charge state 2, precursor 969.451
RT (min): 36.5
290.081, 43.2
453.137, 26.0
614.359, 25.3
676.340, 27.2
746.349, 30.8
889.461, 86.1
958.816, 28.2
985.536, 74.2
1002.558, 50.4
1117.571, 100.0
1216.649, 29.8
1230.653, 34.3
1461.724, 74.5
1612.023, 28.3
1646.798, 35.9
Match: GYAGDDELDLGSMWALPK (probable, 90%)
Mods: none
Formula: C86H128N20O29S
Bonds covered: 6 of 17
Organism: Myxococcus xanthus
Observed mass: 1936.887 Da
Order taken from the database: G1-A3, G4-E7, G11-M13, W14-K18
Marked peaks: 614.359 [y5] | 889.461 [y8 +GSM] | 1002.558 [y9 +L] | 1117.571 [y10 +D] | 1230.653 [y11 +L] | 1646.798 [y15] | 985.536 [y9-NH3]

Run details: This one is from Myxococcus xanthus DK 1622. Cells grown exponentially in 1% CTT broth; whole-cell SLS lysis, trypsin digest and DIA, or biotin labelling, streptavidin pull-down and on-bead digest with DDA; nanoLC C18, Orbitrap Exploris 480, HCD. Sample conditions: strain: DK1622 background; material: cells. The protease here was trypsin. Instrument and fragmentation method: Orbitrap Exploris 480, HCD.